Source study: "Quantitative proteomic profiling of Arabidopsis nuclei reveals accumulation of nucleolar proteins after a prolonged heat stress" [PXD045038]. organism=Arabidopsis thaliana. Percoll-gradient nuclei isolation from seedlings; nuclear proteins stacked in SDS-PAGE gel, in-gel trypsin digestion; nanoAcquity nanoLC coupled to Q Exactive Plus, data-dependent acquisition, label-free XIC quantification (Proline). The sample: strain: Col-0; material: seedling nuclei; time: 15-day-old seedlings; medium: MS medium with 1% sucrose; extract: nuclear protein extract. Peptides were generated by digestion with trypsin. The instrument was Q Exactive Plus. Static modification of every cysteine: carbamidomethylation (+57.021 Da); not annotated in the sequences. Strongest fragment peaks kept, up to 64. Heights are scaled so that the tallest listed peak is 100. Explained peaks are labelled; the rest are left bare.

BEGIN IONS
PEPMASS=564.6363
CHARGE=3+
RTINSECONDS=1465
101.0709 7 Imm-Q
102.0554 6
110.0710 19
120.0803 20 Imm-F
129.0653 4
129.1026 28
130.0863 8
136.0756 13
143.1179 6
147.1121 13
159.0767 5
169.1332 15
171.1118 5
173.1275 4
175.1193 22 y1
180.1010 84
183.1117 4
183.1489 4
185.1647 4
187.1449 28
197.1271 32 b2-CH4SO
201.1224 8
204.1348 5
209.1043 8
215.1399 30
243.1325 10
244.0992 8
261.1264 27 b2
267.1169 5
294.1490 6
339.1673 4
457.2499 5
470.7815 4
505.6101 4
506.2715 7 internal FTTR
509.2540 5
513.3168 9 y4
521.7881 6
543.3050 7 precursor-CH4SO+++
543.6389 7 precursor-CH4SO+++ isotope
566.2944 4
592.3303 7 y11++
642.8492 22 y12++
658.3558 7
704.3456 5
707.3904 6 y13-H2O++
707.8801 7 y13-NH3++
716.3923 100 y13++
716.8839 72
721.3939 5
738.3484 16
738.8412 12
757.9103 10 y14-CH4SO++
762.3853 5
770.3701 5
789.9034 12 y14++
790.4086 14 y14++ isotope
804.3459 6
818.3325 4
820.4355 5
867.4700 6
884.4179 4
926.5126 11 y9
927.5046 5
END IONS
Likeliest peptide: LM(ox)FTTRPGTASPIQR (high)
Modified residues: oxidation on M2
Molecular formula: C73H122N22O22S
Error: +2.7 ppm
Share of listed intensity explained: 38%
Cleavages seen: 7 of 14
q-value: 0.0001
Stretches of unproven order: T5-R6, P7-S11, P12-Q14